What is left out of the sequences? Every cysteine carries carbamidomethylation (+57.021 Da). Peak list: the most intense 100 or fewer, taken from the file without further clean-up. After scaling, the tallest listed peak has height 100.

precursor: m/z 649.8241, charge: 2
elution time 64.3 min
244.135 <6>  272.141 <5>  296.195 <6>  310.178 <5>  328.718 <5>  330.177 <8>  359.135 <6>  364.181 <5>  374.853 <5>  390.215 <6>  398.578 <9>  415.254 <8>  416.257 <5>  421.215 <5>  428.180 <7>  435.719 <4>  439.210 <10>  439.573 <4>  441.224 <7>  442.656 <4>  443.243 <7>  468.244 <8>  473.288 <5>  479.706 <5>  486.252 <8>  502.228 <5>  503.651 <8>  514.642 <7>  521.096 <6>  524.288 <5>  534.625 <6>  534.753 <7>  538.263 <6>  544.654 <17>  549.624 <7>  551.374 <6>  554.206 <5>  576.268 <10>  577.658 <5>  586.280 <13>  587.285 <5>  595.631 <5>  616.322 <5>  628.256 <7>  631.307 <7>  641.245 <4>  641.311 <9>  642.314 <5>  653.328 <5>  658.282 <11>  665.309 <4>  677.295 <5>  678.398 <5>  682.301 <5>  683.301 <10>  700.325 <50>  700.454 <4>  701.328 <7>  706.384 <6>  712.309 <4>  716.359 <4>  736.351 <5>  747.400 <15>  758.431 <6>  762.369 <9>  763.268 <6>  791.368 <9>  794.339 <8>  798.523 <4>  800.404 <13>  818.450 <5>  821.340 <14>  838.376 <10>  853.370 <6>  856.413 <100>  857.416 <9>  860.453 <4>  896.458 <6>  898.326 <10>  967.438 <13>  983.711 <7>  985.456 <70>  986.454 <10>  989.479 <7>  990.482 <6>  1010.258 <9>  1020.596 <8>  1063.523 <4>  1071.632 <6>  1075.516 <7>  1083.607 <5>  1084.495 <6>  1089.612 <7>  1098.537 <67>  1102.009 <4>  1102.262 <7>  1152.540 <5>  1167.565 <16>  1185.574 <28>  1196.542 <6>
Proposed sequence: LSLEGVNFEYK
Estimated confidence: near certain
Error: -16.8 ppm
Explained intensity: 49%
Backbone bonds with an ion: 9 of 10
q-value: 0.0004
Observed mass: 1297.634 Da
Order not fixed by the main ion series: G5-V6
Assigned peaks:
y2: 310.178
y3: 439.210
y4: 586.280
y5: 700.325
y7: 856.413
y8: 985.456
y9: 1098.537
y10: 1185.574
b4: 443.243
b8: 860.453
b9: 989.479
b10: 1152.540
y3-H2O: 421.215
y5-H2O: 682.301
y5-NH3: 683.301
y8-H2O: 967.438
y10-H2O: 1167.565
b3-H2O: 296.195
a4: 415.254
precursor-NH3++: 641.311
y4 isotope: 587.285
y5 isotope: 701.328
y7 isotope: 857.416
y8 isotope: 986.454
b9 isotope: 990.482

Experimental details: Proteolysis: trypsin. Mass spectrometer: timsTOF Pro.